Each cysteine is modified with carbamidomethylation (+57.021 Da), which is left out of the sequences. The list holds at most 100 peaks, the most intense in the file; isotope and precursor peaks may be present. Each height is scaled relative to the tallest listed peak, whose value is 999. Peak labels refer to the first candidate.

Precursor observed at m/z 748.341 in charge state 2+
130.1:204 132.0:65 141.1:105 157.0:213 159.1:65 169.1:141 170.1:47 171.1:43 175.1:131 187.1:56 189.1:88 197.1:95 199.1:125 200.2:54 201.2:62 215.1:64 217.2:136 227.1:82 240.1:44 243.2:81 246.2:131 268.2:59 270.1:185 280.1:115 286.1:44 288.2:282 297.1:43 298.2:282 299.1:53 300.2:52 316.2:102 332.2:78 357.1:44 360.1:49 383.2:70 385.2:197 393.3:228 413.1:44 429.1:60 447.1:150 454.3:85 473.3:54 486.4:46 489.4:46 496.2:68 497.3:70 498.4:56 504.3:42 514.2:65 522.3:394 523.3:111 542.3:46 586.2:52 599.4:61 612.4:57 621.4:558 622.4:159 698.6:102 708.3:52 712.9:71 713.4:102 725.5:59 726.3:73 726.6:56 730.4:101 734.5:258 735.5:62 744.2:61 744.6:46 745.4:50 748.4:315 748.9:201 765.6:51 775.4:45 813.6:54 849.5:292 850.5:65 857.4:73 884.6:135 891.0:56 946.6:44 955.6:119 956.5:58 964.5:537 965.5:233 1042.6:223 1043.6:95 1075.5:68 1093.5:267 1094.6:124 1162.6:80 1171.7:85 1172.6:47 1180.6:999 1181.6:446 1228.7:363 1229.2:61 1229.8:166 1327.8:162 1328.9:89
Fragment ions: 159.1 -> imm W; 175.1 -> y1; 246.2 -> y2; 288.2 -> a2; 298.2 -> b2-H2O; 316.2 -> b2; 385.2 -> b3-H2O; 393.3 -> y3; 514.2 -> b4-H2O; 522.3 -> y4; 523.3 -> y4 M+1; 621.4 -> y5; 622.4 -> y5 M+1; 734.5 -> y6; 735.5 -> y6 M+1; 744.2 -> b6-H2O; 849.5 -> y7; 850.5 -> y7 M+1; 857.4 -> b7-H2O; 964.5 -> y8; 965.5 -> y8 M+1; 1093.5 -> y9; 1094.6 -> y9 M+1; 1162.6 -> y10-H2O; 1180.6 -> y10; 1181.6 -> y10 M+1
Best hit: EWSEDDIVEFAR
Confidence in the match: confident
Other possibilities: -
Elemental formula: C66H94N16O24; Calculated mass: 1494.6627 Da; Share of listed intensity explained: 49%; Backbone bonds with an ion: 10 of 11; Protein's organism: Nitrosopumilus maritimus; Measured neutral mass: 1494.667 Da

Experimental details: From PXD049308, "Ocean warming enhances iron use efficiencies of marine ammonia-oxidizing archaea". Species: Nitrosopumilus maritimus SCM1. The study asks how growth temperature and iron availability interact to shape iron requirements and iron use efficiency in the marine ammonia-oxidizing archaeon Nitrosopumilus maritimus SCM1. Cultures were grown at 23, 27 and 32 °C under low-iron (250 nM) and high-iron (1.25 µM) conditions, and whole-cell proteomes were compared. Sample details: strain: SCM1; material: whole cells; medium: trace metal clean medium with 1 mM ammonia. Proteins were subjected to digestion with trypsin. Analysis was carried out on Orbitrap Fusion. Fragment tolerance: 0.5 m/z.